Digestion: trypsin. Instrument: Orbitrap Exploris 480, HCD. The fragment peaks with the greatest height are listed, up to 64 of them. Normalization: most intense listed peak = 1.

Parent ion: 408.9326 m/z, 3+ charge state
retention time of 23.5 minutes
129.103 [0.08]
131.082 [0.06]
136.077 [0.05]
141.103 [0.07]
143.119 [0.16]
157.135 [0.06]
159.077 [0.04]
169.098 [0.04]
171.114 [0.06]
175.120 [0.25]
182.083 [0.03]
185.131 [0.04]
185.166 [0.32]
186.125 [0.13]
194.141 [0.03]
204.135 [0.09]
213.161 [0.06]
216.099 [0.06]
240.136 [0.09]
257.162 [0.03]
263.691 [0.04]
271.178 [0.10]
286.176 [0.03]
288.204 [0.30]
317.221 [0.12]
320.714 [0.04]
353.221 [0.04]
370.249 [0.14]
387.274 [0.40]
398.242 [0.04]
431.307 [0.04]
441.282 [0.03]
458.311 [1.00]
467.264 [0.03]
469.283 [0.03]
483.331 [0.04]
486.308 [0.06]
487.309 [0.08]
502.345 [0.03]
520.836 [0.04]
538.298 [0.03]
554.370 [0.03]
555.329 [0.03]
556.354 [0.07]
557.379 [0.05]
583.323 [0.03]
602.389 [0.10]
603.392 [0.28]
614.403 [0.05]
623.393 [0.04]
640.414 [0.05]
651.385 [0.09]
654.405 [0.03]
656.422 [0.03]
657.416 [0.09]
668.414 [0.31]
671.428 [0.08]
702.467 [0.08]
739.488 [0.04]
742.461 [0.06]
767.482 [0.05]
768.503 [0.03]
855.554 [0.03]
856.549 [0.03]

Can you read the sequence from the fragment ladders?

Precursor record: m/z 408.9326 | charge 3+ | neutral mass 1223.776 Da.

With water plus a proton (19.018) as the starting point, the y ladder from the C-terminus reads:
y1 175.120: +156.102 = R
y2 288.204: +113.084 = L/I
y3 387.274: +99.070 = V
y4 458.311: +71.037 = A
y5 557.379: +99.068 = V
y6 614.403: +57.024 = G
y7 671.428: +57.025 = G
y8 742.461: +71.033 = A
y9 855.554: +113.093 = L/I
Last y ion to MH+: 369.23 = residues left unassigned

Here is the b series, read from the N-terminus and starting from a proton (1.007):
b2 185.131: +184.124 = a mass that would fit A + L/I
b3 370.249: +185.118 = K(+57.02)
b4 483.331: +113.082 = L/I
b5 554.370: +71.039 = A
b ion 668.414: +114.044 = perhaps N, or G + G
b ion 767.482: +99.068 = V

Sequence with mass gaps: <184.124>K[+57.0215]LAGGVAVLR. L = Leu or Ile.

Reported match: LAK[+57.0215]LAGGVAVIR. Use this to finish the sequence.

184.124 = LA (calculated 184.121)
Calculated mass 1223.771 Da; observed 1223.776 Da.

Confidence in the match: 0.90
Assignments: int(VA-CO) at 143.12, a2 at 157.14, int(VA) at 171.11, y1 at 175.12, b2 at 185.13, int(VI-CO) at 185.17, y3^2 at 194.14, int(VI) at 213.16, int(AK[+57.0215]) at 257.16, y2-NH3 at 271.18, y2 at 288.20, b3-NH3 at 353.22, b3 at 370.25, y3 at 387.27, y4-NH3 at 441.28, y4 at 458.31, b4 at 483.33, y10^2 at 520.84, b5 at 554.37, y11^2 at 556.35, y5 at 557.38, y6 at 614.40, a7 at 640.41, b7-NH3 at 651.39, b7 at 668.41, y7 at 671.43, a8 at 739.49, y8 at 742.46, b8 at 767.48, y9 at 855.55